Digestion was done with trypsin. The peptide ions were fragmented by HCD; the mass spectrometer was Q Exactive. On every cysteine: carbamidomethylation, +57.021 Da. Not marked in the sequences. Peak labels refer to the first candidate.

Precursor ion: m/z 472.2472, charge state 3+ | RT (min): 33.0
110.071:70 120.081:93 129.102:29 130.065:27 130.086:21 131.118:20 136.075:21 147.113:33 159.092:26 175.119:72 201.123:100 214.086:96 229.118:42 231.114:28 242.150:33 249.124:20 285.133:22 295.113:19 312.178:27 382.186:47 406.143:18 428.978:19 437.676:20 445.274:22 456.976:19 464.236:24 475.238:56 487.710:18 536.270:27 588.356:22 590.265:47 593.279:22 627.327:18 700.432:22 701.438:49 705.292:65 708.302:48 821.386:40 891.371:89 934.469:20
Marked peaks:
mz,ion
147.113,y1+ +K
464.236,y4+ +STE
593.279,y5+ +E
708.302,y6+ +N[+0.9840]
821.386,y7+ +I
934.469,y8+ +I
536.270,y9++ +H
129.102,y1-H2O+
130.086,y1-NH3+
382.186,internal-PFH
110.071,immonium H
120.081,immonium F
Rank 1: VPFHIIN[+0.9840]ESTEK, very strong
Molecular formula: C64H99N15O21
Mass error: +4.1 ppm
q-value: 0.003
Order taken from the database: V1-F3, S9-E11